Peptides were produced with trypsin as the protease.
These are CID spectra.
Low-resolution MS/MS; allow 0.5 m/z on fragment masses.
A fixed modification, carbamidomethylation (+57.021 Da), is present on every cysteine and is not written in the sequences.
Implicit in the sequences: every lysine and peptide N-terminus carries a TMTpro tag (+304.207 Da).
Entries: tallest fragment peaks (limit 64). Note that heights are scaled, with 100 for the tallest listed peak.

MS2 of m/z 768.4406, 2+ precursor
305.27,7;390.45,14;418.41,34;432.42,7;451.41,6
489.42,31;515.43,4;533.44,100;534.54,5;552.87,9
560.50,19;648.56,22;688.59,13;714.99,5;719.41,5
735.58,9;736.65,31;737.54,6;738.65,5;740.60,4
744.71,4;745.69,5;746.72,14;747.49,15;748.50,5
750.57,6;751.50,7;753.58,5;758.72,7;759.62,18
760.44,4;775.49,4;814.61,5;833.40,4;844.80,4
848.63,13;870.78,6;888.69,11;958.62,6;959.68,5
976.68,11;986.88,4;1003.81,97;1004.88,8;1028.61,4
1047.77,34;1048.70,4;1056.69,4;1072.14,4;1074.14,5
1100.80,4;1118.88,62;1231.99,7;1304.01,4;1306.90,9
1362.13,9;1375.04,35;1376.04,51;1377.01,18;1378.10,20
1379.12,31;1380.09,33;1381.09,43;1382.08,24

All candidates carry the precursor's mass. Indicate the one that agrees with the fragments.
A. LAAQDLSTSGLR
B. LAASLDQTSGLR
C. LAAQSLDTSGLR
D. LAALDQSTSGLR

Answer C: LAAQSLDTSGLR.

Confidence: very strong
Peaks accounted for: a1+ at 390.45, b1+ at 418.41, y4+ at 432.42, b2+ at 489.42, y5+ at 533.44, y5+ isotope at 534.54, b3+ at 560.50, y6+ at 648.56, b4+ at 688.59, a5+ at 747.49, b5-NH3+ at 758.72, prec-H2O++ at 759.62, b5+ at 775.49, y8+ at 848.63, b6-H2O+ at 870.78, b6+ at 888.69, y9-H2O+ at 958.62, y9+ at 976.68, b7+ at 1003.81, b7+ isotope at 1004.88, y10+ at 1047.77, y10+ isotope at 1048.70, y11-H2O+ at 1100.80, y11+ at 1118.88